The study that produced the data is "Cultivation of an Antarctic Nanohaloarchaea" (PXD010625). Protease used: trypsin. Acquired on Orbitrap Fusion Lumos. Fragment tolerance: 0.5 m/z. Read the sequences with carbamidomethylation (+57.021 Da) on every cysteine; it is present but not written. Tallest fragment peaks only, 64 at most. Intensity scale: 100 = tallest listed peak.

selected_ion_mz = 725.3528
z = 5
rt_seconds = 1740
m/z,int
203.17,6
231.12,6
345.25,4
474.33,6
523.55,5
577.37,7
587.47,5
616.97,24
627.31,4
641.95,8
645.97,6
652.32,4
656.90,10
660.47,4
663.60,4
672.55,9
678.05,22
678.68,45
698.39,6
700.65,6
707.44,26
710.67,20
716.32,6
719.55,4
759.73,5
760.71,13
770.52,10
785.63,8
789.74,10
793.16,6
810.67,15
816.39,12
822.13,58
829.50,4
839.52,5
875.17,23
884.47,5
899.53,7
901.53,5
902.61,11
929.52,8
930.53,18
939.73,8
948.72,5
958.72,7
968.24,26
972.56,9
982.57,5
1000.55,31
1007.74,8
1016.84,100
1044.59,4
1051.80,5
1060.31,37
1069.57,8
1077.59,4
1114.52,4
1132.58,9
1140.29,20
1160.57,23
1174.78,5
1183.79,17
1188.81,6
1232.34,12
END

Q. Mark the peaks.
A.
785.63: y8
577.37: y11 2+
641.95: y12 2+
710.67: y13 2+
810.67: y15 2+
939.73: y17 2+
968.24: y18 2+
1016.84: y19 2+
678.05: y19 3+
1060.31: y20 2+
707.44: y20 3+
1140.29: y21 2+
760.71: y21 3+
1183.79: y22 2+
789.74: y22 3+
1232.34: y23 2+
822.13: y23 3+
231.12: b2
660.47: b6
816.39: b8
929.52: b9
1000.55: b10
1160.57: b11
1007.74: y19-H2O 2+
203.17: a2
901.53: a9
972.56: a10
1132.58: a11
875.17: y16 2+ or y24 3+
930.53: y17-H2O 2+ or y26-H2O 3+

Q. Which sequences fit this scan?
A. TETGDRVGLACPSCSPGEETVHEVLRPGGQATVR (confident, 99%)

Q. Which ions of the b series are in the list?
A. b2, b6, b8, b9, b10 and b11.